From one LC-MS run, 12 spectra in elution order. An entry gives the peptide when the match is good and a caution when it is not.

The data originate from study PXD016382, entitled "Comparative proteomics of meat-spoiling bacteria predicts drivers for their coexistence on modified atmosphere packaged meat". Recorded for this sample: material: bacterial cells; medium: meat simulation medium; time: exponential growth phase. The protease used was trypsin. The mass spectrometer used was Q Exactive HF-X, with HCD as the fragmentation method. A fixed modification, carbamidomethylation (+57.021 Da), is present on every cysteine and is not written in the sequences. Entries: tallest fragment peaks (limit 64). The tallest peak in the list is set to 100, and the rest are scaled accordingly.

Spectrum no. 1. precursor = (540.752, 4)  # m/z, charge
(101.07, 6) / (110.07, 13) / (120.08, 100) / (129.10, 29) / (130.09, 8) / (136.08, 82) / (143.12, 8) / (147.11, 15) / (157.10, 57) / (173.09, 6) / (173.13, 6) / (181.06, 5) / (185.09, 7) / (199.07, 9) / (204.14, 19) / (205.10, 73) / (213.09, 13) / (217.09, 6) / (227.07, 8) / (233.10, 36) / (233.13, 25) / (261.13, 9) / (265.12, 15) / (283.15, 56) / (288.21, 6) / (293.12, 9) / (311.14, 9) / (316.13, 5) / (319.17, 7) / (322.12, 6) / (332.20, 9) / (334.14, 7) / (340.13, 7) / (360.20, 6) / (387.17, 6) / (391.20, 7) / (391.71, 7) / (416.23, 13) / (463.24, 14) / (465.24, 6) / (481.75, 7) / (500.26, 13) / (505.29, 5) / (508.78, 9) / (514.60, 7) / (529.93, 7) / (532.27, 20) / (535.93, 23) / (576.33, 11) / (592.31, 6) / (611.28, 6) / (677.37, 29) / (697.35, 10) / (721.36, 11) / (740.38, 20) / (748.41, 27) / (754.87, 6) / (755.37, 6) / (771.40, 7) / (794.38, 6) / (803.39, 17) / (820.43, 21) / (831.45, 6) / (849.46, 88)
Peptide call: FYEDPDTGIKYDHLM(+15.99)N(+0.98)GK, 75%; anything else, 25%
Assignments:
  110.07 immonium H
  120.08 immonium F
  129.10 y1-H2O
  130.09 y1-NH3
  136.08 immonium Y
  147.11 y1
  204.14 y2
  283.15 a2
  311.14 b2
  319.17 y3
  465.24 y12^3+
  535.93 y14^3+
  697.35 y12^2+
  754.87 y13^2+
  755.37 y13^2+ isotope
  771.40 y14-CH4SO^2+
  794.38 y14-H2O^2+
  803.39 y14^2+

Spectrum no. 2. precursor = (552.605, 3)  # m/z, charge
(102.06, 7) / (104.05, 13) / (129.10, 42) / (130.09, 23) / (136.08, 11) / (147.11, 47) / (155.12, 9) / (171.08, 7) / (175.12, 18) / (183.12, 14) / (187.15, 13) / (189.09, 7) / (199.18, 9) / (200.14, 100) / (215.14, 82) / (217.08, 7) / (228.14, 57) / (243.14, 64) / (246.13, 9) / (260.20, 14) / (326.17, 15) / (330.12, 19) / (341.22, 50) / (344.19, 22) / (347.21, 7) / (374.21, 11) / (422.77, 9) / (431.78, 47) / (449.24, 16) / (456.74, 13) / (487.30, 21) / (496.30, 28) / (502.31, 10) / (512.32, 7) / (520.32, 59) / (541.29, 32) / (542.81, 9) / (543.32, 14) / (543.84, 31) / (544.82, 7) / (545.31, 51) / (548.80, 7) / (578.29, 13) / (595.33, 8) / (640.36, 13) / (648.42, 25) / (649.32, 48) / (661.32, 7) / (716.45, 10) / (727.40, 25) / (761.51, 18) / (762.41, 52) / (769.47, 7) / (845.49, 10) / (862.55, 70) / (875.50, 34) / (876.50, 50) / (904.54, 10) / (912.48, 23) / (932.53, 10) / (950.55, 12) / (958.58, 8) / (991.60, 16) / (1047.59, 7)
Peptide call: TDMT(-18.01)EAIGQSVGHTAR, 20%; TDMTE(-18.01)AIGQSVGHTAR, 10%; anything else, 70%
Too few site-determining ions to place the modification firmly.
Assignments under the best match:
  102.06 immonium E
  104.05 immonium M
  175.12 y1
  189.09 a2
  217.08 b2
  330.12 b3-H2O
  347.21 y3
  456.74 y9^2+
  541.29 y5
  548.80 y11^2+
  640.36 y6
  727.40 y7
  912.48 y9

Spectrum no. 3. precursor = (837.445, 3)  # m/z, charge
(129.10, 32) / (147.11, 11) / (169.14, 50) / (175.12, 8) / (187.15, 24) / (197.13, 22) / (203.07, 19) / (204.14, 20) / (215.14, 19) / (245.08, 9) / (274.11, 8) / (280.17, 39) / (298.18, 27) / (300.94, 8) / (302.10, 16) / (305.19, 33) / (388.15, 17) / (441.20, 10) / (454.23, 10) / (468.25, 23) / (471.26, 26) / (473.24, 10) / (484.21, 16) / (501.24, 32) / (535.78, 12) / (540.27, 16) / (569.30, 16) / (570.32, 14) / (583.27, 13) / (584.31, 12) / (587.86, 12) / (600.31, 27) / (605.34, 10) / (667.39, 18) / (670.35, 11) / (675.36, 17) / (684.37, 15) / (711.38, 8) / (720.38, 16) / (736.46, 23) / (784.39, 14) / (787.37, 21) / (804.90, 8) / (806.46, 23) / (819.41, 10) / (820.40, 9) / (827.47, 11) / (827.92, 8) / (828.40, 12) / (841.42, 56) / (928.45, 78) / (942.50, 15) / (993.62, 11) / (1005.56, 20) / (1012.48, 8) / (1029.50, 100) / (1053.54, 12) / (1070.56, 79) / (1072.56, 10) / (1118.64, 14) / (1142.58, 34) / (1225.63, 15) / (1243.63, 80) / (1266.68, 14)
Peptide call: SDANLVKVDQPVTLTSGNTTYTGK with an M+1 precursor, 99%
Assignments:
  129.10 y1-H2O
  147.11 y1
  169.14 int(PV-CO)
  187.15 int(TL-CO)
  197.13 int(PV)
  203.07 b2
  204.14 y2
  215.14 int(TL)
  274.11 b3
  280.17 int(PVT-H2O)
  298.18 int(PVT)
  305.19 y3
  388.15 b4
  468.25 y4
  471.26 int(KVDQ)
  473.24 a5
  484.21 b5-NH3
  501.24 b5
  535.78 b10^2+
  569.30 y5
  583.27 b6-NH3
  584.31 b11^2+
  600.31 b6
  670.35 y6
  675.36 b13-H2O^2+
  684.37 b13^2+
  711.38 b7-NH3
  720.38 y14^2+
  784.39 y7
  827.47 b8
  841.42 y8
  928.45 y9
  942.50 b9
  1012.48 y10-NH3
  1029.50 y10
  1053.54 b10-NH3
  1070.56 b10
  1142.58 y11
  1225.63 y12-H2O
  1243.63 y12
  1266.68 b12

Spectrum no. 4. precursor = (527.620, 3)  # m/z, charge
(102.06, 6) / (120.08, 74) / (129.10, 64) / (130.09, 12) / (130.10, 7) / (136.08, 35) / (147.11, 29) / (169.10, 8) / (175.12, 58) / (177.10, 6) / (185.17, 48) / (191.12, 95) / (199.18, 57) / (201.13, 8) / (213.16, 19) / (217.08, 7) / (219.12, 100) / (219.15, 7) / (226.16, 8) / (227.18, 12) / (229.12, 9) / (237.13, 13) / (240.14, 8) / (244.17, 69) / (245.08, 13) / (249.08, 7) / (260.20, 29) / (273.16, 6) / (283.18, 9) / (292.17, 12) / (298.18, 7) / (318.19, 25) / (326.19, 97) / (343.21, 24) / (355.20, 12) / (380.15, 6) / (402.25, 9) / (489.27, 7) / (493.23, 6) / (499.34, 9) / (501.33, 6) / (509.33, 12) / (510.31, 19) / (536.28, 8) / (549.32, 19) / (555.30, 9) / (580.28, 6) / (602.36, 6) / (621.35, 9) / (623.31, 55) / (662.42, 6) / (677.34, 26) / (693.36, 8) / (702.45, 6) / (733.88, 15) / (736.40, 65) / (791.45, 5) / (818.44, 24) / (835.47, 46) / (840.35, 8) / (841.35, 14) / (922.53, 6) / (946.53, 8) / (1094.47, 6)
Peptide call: LLDEYKSEINDLK with an M+1 precursor, 99%
Assignments:
  102.06 immonium E
  129.10 y1-H2O
  130.09 y1-NH3
  136.08 immonium Y
  147.11 y1
  199.18 a2
  227.18 b2
  260.20 y2
  489.27 y4
  555.30 y9^2+
  602.36 y5
  677.34 y11^2+
  733.88 y12^2+
  818.44 y7
  946.53 y8

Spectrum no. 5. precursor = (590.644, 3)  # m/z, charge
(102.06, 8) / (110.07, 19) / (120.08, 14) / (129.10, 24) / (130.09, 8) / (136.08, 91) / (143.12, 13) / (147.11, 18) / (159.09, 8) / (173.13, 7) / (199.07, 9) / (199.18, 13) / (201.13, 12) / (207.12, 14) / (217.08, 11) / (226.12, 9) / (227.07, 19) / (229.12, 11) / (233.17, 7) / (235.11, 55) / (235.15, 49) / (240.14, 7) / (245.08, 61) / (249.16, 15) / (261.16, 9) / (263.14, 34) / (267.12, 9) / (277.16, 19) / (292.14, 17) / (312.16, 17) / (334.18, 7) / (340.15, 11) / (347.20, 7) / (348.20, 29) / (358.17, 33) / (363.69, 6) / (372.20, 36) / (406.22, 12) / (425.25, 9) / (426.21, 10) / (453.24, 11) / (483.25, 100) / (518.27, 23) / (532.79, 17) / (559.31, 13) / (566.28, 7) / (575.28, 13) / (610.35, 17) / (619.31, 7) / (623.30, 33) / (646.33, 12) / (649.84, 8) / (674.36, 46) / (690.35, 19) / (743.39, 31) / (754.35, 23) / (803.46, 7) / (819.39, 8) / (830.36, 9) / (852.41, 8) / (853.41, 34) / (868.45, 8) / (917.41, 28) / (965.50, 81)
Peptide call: EDIIYAVPGHPMVAEK with an M+1 precursor, 99%
Assignments:
  102.06 a1
  110.07 immonium H
  129.10 y1-H2O
  130.09 y1-NH3
  136.08 immonium Y
  147.11 y1
  201.13 int(DI-CO)
  207.12 int(YA-CO)
  217.08 a2
  227.07 b2-H2O
  229.12 int(DI)
  235.11 int(YA)
  245.08 b2
  249.16 int(IY-CO)
  277.16 int(IY)
  292.14 int(PGH)
  334.18 int(YAV)
  340.15 b3-H2O
  347.20 y3
  348.20 int(IYA)
  358.17 b3
  406.22 y7^2+
  453.24 b4-H2O
  483.25 y9^2+
  532.79 y10^2+
  619.31 int(PGHPMV)
  649.84 y12^2+
  674.36 y6
  868.45 y8
  965.50 y9

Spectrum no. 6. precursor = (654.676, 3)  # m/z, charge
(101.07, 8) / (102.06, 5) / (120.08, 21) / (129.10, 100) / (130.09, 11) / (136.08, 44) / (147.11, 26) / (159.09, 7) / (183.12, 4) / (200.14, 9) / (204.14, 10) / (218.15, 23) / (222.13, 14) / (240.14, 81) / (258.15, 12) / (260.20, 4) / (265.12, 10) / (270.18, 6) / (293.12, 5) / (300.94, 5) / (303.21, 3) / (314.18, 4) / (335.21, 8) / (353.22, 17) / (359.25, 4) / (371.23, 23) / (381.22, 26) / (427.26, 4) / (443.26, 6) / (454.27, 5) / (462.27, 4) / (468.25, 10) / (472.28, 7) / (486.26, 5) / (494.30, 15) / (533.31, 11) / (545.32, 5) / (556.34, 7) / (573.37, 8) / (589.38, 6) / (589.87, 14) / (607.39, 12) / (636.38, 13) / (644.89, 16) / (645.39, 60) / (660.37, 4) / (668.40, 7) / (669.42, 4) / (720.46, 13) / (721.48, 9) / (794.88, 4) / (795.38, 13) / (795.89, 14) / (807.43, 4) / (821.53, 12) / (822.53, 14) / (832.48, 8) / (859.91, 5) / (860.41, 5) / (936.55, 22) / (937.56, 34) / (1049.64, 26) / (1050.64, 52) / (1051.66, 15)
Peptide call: KIETPVNQDEFDELVGK with an M+1 precursor, 95%
Assignments:
  101.07 immonium Q
  102.06 immonium E
  120.08 immonium F
  129.10 y1-H2O
  130.09 y1-NH3
  147.11 y1
  204.14 y2
  303.21 y3
  353.22 b3-H2O
  371.23 b3
  454.27 b4-H2O
  472.28 b4
  660.37 y6
  668.40 b6
  795.89 y14^2+
  807.43 y7
  860.41 y15^2+

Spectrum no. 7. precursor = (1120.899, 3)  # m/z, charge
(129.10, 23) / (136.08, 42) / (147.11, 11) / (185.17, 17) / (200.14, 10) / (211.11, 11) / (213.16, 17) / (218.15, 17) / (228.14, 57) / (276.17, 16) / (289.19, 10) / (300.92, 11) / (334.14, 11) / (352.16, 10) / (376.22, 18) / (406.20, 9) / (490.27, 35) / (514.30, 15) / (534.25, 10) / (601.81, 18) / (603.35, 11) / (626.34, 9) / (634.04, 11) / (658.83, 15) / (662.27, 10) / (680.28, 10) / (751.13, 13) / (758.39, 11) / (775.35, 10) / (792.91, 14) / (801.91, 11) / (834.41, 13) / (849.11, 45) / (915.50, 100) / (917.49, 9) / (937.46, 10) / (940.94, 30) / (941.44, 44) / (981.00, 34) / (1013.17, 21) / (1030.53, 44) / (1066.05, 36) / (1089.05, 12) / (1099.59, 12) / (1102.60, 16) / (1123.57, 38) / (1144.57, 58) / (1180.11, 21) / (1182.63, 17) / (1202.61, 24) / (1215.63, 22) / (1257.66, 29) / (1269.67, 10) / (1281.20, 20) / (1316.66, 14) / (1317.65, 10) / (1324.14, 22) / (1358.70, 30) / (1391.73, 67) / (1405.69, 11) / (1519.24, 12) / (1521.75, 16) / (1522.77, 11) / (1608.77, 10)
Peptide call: IVETAKPNSLESYTSMSYTLNDPNTLNSAAK with an M+1 precursor, 99%
Assignments:
  129.10 y1-H2O
  136.08 immonium Y
  147.11 y1
  185.17 a2
  200.14 y2-H2O
  213.16 b2
  218.15 y2
  289.19 y3
  334.14 int(SYT-H2O)
  352.16 int(SYT)
  376.22 y4
  490.27 y5
  514.30 b5
  603.35 y6
  626.34 b12-H2O^2+
  758.39 b14-H2O^2+
  801.91 b15-H2O^2+
  915.50 y9
  1030.53 y10
  1144.57 y11
  1182.63 b11
  1257.66 y12
  1269.67 b12
  1358.70 y13
  1521.75 y14

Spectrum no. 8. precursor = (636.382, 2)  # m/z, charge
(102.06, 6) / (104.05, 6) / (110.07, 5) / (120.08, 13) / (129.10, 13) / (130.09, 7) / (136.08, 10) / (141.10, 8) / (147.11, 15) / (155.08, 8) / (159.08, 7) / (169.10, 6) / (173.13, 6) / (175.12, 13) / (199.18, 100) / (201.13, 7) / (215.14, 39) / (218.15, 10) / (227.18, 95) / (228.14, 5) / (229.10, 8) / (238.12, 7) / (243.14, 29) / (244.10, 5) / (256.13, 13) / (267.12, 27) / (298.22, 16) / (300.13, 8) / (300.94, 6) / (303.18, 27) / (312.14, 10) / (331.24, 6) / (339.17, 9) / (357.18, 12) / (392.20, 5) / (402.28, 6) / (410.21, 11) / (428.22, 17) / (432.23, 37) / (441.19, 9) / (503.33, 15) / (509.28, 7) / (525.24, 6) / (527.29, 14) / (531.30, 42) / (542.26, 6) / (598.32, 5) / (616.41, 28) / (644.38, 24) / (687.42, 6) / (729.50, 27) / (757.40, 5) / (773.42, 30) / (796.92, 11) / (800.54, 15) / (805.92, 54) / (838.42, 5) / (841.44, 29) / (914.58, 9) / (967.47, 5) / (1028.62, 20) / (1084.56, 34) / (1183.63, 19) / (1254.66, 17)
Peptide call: LENNALLTALAK with an M+1 precursor, 99%
Assignments:
  102.06 immonium E
  129.10 y1-H2O
  130.09 y1-NH3
  147.11 y1
  201.13 y2-NH3
  215.14 a2
  218.15 y2
  243.14 b2
  298.22 int(ALL)
  300.13 int(NNA)
  331.24 y3
  339.17 b3-H2O
  357.18 b3
  402.28 y4
  503.33 y5
  525.24 b5-NH3
  542.26 b5
  616.41 y6
  729.50 y7
  800.54 y8
  914.58 y9
  1028.62 y10

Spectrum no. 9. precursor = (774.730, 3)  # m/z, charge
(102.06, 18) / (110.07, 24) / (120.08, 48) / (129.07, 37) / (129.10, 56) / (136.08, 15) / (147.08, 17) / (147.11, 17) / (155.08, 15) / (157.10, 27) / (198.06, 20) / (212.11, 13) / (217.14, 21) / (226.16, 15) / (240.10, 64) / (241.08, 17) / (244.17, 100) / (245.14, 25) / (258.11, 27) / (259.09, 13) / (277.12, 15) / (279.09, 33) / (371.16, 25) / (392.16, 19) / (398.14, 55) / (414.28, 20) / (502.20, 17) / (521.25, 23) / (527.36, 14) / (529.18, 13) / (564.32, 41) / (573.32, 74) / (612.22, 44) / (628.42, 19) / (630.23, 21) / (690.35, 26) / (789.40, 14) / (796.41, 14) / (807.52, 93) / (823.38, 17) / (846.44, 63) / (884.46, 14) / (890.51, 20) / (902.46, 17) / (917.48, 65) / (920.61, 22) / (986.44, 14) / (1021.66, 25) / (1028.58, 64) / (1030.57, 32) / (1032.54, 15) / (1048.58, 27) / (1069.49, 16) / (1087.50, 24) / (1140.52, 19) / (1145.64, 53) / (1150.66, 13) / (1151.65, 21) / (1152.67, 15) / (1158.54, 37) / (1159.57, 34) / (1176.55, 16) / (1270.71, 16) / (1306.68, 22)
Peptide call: EQFDALHYTAPGTDFTIGLPK with an M+1 precursor, 90%
Assignments:
  102.06 a1
  110.07 immonium H
  120.08 immonium F
  129.10 y1-H2O
  136.08 immonium Y
  147.11 y1
  155.08 int(PG)
  226.16 y2-H2O
  240.10 b2-H2O
  241.08 b2-NH3
  244.17 y2
  258.11 b2
  371.16 int(PGTD)
  414.28 y4
  502.20 b4-H2O
  527.36 y5
  564.32 y11-H2O^2+
  573.32 y11^2+
  628.42 y6
  823.38 b7-H2O
  890.51 y8
  1030.57 y10-H2O
  1032.54 y19^2+
  1048.58 y10
  1087.50 b9-H2O
  1145.64 y11
  1158.54 b10-H2O
  1176.55 b10

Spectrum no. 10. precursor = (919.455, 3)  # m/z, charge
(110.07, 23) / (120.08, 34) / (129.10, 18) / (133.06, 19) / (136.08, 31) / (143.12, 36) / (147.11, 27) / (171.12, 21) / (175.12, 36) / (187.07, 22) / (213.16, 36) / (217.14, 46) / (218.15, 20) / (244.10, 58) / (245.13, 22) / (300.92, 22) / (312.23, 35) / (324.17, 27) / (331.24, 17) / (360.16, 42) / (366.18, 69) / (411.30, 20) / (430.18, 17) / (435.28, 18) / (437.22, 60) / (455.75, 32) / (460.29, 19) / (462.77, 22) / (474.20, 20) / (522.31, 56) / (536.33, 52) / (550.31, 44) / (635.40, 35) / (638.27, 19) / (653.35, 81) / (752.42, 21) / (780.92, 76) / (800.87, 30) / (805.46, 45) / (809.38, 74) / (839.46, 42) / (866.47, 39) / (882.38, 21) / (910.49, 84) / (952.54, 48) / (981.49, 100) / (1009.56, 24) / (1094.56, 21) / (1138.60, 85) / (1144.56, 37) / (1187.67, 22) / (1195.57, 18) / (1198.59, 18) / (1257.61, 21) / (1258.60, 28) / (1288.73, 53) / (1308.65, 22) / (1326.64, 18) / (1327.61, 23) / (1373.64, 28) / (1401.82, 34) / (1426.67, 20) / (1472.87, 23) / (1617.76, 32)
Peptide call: VSHIVVM(+15.99)GIGEPFDNYDNVMSFLR with an M+1 precursor, 99%
Assignments:
  110.07 immonium H
  120.08 immonium F
  136.08 immonium Y
  143.12 int(GI-CO)
  171.12 int(GI)
  175.12 y1
  187.07 int(GE)
  213.16 int(IV)
  217.14 int(PF-CO)
  245.13 int(PF)
  312.23 int(IVV)
  324.17 b3
  360.16 int(PFD)
  435.28 y3
  474.20 int(PFDN)
  522.31 y4
  536.33 b5
  635.40 b6
  653.35 y5
  752.42 y6
  800.87 y13-NH3^2+
  809.38 y13^2+
  839.46 b8
  866.47 y7
  952.54 b9
  981.49 y8
  1009.56 b10
  1138.60 b11
  1144.56 y9
  1258.60 y10
  1373.64 y11
  1617.76 y13

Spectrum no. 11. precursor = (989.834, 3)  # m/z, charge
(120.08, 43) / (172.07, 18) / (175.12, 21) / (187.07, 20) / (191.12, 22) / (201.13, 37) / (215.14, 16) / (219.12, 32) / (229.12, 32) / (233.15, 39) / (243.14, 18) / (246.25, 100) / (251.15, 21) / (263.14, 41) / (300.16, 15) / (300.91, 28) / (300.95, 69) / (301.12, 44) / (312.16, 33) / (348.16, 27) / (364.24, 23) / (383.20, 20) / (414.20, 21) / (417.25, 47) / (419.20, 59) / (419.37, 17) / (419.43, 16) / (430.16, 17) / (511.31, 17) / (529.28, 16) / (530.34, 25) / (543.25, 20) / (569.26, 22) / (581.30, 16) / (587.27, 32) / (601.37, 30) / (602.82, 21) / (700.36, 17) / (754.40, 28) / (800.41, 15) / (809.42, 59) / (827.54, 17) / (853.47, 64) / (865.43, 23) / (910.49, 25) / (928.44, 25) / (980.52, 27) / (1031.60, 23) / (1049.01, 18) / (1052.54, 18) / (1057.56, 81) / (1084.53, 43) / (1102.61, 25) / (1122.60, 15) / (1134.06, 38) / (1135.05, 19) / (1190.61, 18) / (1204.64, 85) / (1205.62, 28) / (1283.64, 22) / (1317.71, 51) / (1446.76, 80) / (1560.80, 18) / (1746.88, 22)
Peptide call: DLTAGEIVAQIM(+15.99)QVQQYLDEKETGDR with an M+1 precursor, 90%
Assignments:
  175.12 y1
  201.13 a2
  229.12 b2
  300.16 int(GEI)
  312.16 b3-H2O
  383.20 b4-H2O
  569.26 b6-H2O
  587.27 b6
  700.36 b7
  928.44 y15^2+
  980.52 b10-H2O
  1049.01 y17^2+
  1084.53 y18^2+
  1134.06 y19^2+
  1190.61 y20^2+
  1283.64 y22^2+

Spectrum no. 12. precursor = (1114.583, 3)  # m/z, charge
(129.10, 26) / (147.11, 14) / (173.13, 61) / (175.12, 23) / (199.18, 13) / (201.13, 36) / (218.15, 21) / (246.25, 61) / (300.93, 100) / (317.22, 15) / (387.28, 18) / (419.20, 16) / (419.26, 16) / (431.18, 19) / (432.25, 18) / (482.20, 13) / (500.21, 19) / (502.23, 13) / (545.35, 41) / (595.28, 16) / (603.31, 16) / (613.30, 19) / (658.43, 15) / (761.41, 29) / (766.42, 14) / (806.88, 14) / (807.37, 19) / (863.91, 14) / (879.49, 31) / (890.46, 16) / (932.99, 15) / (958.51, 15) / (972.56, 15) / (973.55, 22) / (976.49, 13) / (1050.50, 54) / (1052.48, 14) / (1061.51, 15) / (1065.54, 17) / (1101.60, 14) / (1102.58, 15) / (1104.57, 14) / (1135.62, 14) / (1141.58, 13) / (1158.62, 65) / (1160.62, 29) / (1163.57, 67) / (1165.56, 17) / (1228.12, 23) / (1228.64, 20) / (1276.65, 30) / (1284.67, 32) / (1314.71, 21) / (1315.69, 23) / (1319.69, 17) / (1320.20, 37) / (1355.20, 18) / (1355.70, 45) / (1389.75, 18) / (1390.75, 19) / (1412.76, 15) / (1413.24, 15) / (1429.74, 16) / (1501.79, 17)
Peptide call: SIDDSIAALN(+0.98)SGVTDKYSLLILCESIEDVAK with an M+1 precursor, 90%
Assignments:
  129.10 y1-H2O
  147.11 y1
  173.13 a2
  201.13 b2
  218.15 y2
  317.22 y3
  431.18 b4
  432.25 y4
  500.21 b5-H2O
  613.30 b6-H2O
  761.41 y7
  890.46 y8
  976.49 b19^2+
  1050.50 y9
  1163.57 y10
  1228.12 y22^2+
  1276.65 y11
  1284.67 y23^2+
  1320.20 y24^2+
  1355.70 y25^2+
  1389.75 y12
  1390.75 y12 isotope